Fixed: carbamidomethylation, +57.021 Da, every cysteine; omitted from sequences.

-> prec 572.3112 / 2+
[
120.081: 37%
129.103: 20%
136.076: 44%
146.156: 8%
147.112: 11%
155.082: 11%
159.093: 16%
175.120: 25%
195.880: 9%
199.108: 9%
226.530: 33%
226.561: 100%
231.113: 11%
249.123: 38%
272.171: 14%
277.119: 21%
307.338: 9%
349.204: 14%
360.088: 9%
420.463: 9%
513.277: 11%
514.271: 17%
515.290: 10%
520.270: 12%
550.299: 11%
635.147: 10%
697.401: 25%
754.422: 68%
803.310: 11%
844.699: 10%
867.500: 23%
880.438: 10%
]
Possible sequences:
#1 EFLGPSQLPR: 99%
Formula: C52H82N14O15; Share of listed intensity explained: 40%; Bonds covered: 5 of 9; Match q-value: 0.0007; Observed mass: 1142.608 Da; Order taken from the database: E1-F2, P5-L8
Fragment assignments:
- y7, 754.422
- a2, 249.123
- F immonium, 120.081
- y1, 175.120
- y6, 697.401
- y8, 867.500
- b2, 277.119
- y6^2, 349.204
- y2, 272.171

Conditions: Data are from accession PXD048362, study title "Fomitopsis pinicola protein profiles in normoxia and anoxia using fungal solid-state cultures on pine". Species: Fomitopsis pinicola. Enzyme: trypsin. The mass spectrometer used for acquisition was Orbitrap Exploris 480.